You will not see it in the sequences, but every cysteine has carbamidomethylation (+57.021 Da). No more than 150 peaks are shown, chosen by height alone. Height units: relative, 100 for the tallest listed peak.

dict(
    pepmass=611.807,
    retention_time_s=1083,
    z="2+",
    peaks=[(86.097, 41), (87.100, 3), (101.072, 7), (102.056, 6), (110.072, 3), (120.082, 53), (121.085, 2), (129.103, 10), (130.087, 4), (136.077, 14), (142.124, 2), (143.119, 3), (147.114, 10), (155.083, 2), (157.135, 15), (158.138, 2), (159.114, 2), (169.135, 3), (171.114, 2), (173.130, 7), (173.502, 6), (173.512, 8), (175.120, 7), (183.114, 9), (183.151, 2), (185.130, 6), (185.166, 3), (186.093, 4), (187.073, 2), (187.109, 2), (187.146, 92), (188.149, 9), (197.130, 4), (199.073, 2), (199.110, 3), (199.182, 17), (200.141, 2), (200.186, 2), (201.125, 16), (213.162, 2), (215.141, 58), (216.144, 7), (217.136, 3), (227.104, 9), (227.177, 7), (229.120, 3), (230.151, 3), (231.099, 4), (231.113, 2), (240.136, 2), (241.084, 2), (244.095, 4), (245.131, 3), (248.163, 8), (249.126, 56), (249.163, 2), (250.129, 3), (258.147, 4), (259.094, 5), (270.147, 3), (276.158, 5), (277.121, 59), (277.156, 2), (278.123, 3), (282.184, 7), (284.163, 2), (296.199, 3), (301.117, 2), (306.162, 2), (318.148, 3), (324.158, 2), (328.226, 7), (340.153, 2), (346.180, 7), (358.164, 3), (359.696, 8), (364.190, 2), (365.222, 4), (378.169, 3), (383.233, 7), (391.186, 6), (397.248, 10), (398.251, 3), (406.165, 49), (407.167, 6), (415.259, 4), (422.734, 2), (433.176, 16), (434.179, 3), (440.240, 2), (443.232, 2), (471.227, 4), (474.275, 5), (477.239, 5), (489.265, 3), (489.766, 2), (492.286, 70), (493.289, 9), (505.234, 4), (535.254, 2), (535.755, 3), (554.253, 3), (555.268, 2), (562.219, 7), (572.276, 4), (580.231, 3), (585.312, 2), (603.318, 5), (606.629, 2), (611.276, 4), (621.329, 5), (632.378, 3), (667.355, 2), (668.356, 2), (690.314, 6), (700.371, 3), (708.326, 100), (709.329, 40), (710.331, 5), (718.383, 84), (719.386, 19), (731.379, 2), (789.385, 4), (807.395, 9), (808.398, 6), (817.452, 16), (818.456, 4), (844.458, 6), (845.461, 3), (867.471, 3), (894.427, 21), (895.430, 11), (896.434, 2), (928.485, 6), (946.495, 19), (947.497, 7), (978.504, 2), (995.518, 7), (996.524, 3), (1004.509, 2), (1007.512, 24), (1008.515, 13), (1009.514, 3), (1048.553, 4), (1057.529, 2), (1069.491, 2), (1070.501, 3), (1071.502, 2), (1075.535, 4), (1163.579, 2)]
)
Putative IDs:
- FEEVPEPFTK	0.99
Formula: C58H83N11O18
Calculated monoisotopic mass: 1221.5918 Da
Backbone bonds with an ion: 8 of 9
Source protein: Bifunctional purine biosynthesis protein ADE16 (ADE16, P54113)
Organism: Saccharomyces cerevisiae
Neutral mass: 1221.599 Da
Peak assignments: 102.056: imm E, 120.082: imm F, 121.085: imm F M+1, 129.103: y1-H2O, 130.087: y1-NH3, 147.114: y1, 230.151: y2-H2O, 248.163: y2, 249.126: a2, 249.163: y2 M+1, 250.129: a2 M+1, 277.121: b2, 278.123: b2 M+1, 324.158: internal PEP, 340.153: internal EEV-H2O, 346.180: internal PFT, 358.164: internal EEV, 359.696: y6^2, 378.169: a3, 406.165: b3, 407.167: b3 M+1, 471.227: internal PEPF, 474.275: y4-H2O, 477.239: a4, 492.286: y4, 493.289: y4 M+1, 505.234: b4, 572.276: internal PEPFT, 603.318: y5-H2O, 621.329: y5, 700.371: y6-H2O, 718.383: y6, 719.386: y6 M+1, 817.452: y7, 818.456: y7 M+1, 928.485: y8-H2O, 946.495: y8, 947.497: y8 M+1, 1057.529: y9-H2O, 1075.535: y9
Another precursor seems to contribute: TLLSVPGYDEK (2+, m/z 611.33): 215.141: b2, 276.158: y2, 328.226: b3, 391.186: y3, 415.259: b4, 554.253: y4, 611.276: y5, 708.326: y6, 807.395: y7, 894.427: y8, 1007.512: y9

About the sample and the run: Sample from Saccharomyces cerevisiae. The sample: method: nano C18 LC, Orbitrap Fusion DDA, label-free. Digested with trypsin. Spectra were acquired by HCD fragmentation.